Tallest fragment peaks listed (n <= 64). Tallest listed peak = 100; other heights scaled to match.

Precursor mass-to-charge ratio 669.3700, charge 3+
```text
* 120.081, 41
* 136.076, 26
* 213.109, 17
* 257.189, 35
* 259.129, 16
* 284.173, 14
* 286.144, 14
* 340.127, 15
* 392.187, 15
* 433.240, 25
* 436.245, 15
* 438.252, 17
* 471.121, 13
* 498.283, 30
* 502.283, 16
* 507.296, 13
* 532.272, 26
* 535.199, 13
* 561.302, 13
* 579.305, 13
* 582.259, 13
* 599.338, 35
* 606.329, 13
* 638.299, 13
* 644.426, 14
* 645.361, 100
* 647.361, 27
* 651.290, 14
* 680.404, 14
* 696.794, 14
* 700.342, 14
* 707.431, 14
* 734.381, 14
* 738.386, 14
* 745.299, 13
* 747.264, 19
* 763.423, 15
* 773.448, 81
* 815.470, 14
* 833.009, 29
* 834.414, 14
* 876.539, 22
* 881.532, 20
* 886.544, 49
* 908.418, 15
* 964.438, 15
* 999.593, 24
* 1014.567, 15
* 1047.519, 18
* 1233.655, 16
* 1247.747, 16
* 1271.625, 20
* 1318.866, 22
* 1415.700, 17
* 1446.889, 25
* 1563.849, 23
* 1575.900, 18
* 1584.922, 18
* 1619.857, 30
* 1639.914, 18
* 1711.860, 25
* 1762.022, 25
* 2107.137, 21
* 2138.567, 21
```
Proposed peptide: DEPAFKATFIIKIIRDE [very strong]
Modified residues: none | Molecular formula: C93H148N22O27 | Matched intensity: 34% | Bond coverage: 9 of 16 | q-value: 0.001 | Organism: Homo sapiens | Measured neutral mass: 2005.088 Da
Identified fragments: 120.081 [Imm-F], 532.272 [y4], 645.361 [y5], 773.448 [y6], 833.009 [y14++], 881.532 [y15++], 886.544 [y7], 999.593 [y8], 1233.655 [b11], 1247.747 [y10], 1446.889 [y12], 1575.900 [y13-H2O], 1762.022 [y15]

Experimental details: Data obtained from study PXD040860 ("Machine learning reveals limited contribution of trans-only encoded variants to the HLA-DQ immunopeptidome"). The sample originates from Homo sapiens. Enzyme: none (no digestion step). These spectra were measured on TripleTOF 5600.